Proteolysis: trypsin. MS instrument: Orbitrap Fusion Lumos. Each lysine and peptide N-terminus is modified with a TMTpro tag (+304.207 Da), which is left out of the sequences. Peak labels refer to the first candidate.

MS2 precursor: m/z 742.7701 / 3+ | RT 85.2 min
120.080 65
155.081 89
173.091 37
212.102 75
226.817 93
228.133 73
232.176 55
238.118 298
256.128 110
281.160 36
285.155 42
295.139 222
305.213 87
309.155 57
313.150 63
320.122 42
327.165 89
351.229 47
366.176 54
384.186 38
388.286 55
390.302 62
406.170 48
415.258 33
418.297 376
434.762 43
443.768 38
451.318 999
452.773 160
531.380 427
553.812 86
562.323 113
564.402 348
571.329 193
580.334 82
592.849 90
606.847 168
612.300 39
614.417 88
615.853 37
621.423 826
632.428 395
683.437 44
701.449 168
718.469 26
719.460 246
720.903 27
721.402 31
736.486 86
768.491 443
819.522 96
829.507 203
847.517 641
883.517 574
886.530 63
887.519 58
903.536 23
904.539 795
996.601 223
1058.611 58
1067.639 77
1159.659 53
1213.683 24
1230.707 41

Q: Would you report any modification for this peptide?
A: No, there is none to report.

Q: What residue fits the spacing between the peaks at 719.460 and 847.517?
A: Spacing 128.057 -> glutamine (Q), residue mass 128.059.

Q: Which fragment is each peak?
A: {"y1": 451.318, "y2": 564.402, "y3": 621.423, "y4": 768.491, "y5": 883.517, "y6": 996.601, "y7": 1067.639, "b1": 418.297, "b2": 531.380, "b3": 632.428, "b4": 719.460, "b5": 847.517, "b6": 904.539, "b8": 1058.611, "b9": 1159.659, "b10": 1230.707, "b3-H2O": 614.417, "b4-H2O": 701.449, "b5-H2O": 829.507, "b6-H2O": 886.530, "b6-NH3": 887.519, "a1": 390.302, "a5": 819.522, "internal-GP": 155.081, "internal-TA": 173.091, "internal-GPG": 212.102, "internal-PGT-H2O": 238.118, "internal-PGT": 256.128, "internal-GPGT": 313.150, "internal-DFG": 320.122, "internal-PGTA": 327.165, "immonium F": 120.080, "whole tag": 305.213}

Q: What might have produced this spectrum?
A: LLTSQGPGTAIDFGLK - firm

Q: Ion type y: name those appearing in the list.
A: y1, y2, y3, y4, y5, y6 and y7.

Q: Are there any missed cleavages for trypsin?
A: No missed cleavages.

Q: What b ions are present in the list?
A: b1, b2, b3, b4, b5, b6, b8, b9 and b10.